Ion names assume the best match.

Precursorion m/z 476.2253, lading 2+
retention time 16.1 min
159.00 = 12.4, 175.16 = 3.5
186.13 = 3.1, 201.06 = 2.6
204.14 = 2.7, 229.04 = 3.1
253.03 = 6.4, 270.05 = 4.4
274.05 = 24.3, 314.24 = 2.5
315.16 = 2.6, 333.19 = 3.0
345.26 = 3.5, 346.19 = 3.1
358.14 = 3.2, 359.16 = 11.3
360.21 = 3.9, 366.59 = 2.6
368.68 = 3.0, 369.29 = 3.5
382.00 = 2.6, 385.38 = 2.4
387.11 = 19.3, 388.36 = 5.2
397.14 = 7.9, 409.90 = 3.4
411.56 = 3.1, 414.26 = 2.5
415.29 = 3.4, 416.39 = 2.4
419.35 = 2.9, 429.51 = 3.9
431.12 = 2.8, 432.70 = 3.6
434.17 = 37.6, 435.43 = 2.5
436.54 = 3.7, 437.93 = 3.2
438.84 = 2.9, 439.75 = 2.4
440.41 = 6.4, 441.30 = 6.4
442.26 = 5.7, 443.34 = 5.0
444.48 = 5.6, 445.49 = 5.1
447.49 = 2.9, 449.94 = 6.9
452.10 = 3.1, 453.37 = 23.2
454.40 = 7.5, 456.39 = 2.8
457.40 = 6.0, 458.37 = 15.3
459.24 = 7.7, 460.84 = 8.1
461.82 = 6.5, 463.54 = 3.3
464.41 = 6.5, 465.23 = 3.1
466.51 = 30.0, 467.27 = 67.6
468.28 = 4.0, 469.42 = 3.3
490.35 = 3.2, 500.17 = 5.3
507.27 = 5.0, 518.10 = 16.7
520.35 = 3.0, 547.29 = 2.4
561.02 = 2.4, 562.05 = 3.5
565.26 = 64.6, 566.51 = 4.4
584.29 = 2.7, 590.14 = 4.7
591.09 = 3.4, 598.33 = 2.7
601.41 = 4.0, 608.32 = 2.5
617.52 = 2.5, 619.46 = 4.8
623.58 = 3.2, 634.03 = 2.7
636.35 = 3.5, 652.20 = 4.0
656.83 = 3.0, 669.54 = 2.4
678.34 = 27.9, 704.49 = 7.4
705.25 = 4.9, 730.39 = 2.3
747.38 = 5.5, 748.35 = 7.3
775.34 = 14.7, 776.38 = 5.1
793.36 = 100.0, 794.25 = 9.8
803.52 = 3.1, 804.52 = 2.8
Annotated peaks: no assignments
Sequence: no peptide assigned
Neutral mass: 950.436 Da

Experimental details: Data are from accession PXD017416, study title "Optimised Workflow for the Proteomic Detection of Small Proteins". The sample derives from Bacillus subtilis subsp. subtilis str. 168. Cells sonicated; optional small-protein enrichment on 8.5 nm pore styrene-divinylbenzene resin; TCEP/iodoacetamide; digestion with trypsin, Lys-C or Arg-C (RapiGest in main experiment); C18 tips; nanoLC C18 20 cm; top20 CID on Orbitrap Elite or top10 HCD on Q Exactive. Conditions of this sample: strain: 168 trp+; material: cells (intracellular proteins); extract: Lys-C digest; method: LTQ Orbitrap Elite, CID. Protein cleavage by trypsin. Fragmentation: CID. Fragment m/z values are accurate only to about 0.5.